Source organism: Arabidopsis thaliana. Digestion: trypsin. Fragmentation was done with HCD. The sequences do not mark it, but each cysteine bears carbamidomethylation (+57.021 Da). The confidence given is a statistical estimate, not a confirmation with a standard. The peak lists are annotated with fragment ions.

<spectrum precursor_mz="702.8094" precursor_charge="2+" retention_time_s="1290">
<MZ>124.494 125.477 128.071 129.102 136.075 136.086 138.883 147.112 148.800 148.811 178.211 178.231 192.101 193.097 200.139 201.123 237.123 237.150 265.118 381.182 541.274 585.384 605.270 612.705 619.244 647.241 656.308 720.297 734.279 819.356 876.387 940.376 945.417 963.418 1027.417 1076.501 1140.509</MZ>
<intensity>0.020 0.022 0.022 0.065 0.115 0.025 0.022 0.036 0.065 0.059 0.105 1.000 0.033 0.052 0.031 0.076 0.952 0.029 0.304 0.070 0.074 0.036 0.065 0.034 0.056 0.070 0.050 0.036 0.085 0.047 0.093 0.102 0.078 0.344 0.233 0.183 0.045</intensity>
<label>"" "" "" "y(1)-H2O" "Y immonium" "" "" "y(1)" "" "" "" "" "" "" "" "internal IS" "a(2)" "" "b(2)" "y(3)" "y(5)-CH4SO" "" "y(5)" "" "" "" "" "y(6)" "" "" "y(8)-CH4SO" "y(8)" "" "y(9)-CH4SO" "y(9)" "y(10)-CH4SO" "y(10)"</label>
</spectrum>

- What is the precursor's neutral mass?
  The calculation (m/z − 1.00728) × 2 returns 1403.604 Da.

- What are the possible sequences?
    TYISGYDSHSM[Oxidation]K 99%